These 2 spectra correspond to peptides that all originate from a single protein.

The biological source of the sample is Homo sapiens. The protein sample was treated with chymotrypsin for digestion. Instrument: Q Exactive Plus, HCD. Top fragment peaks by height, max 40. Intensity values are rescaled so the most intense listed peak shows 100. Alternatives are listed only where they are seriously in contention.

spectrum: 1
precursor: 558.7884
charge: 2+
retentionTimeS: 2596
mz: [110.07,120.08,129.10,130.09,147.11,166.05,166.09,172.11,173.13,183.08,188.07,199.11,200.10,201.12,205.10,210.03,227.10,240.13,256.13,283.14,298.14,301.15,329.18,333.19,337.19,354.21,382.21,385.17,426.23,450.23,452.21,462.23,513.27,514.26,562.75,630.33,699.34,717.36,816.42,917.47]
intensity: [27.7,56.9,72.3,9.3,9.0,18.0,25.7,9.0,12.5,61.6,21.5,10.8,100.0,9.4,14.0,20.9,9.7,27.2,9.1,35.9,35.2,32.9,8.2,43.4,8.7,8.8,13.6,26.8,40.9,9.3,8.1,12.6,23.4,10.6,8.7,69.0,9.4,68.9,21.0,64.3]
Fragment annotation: 205.10 [y1+ +W]; 333.19 [y2+ +K]; 462.23 [y3+ +E]; 630.33 [y5+ +PA]; 717.36 [y6+ +S]; 816.42 [y7+ +V]; 917.47 [y8+ +T]; 200.10 [b2+ +AQ]; 301.15 [b3+ +T]; 699.34 [y6-H2O+]; 450.23 [y8-H2O++]; 514.26 [y9-H2O++]; 183.08 [b2-NH3+]; 283.14 [b3-H2O+]; 382.21 [b4-H2O+]; 172.11 [a2+]; 173.13 [internal TV-CO]; 201.12 [internal TV]; 256.13 [internal SPA]; 298.14 [internal PAE]; 329.18 [internal QTV]; 385.17 [internal SPAE]; 426.23 [internal PAEK]
Leading candidate: AQTVSPAEKW
Match probability: 99%
Not ruled out: none

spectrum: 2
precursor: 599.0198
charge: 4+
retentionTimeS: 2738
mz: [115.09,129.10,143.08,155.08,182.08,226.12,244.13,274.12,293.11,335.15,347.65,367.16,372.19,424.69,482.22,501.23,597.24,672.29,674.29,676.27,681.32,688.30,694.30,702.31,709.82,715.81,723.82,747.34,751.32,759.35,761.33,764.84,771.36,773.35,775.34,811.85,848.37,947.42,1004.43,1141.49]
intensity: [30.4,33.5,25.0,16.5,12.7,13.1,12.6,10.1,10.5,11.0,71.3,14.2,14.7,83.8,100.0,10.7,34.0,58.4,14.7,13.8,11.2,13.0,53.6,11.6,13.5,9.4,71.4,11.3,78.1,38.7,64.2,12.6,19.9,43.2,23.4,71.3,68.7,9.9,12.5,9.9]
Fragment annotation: 482.22 [y3+ +C[Carbamidomethyl]RF]; 597.24 [y4+ +D]; 694.30 [y5+ +P]; 347.65 [y5++]; 751.32 [y6+ +G]; 848.37 [y7+ +P]; 424.69 [y7++]; 681.32 [y11++]; 761.33 [y12++ +C[Carbamidomethyl]]; 811.85 [y13++ +T]; 1004.43 [y17++]; 143.08 [b2+ +AA]; 501.23 [b5+ +DKD]; 672.29 [b7+ +GN]; 771.36 [b8+ +V]; 723.82 [b13++]; 773.35 [b14++ +V]; 367.16 [y6-H2O++]; 947.42 [b18-H2O++]; 115.09 [a2+]; 155.08 [internal PG]; 244.13 [internal DK]; 372.19 [internal GNVT]
Leading candidate: AADKDGNVTC[Carbamidomethyl]EREVPGPDC[Carbamidomethyl]RF
Match probability: 99%
Not ruled out: none

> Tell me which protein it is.
Fascin (FSCN1, Q16658).

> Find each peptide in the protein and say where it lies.
AADKDGNVTCEREVPGPDCRF (71-91), AQTVSPAEKW (123-132).

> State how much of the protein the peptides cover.
6% (31 of 493 residues).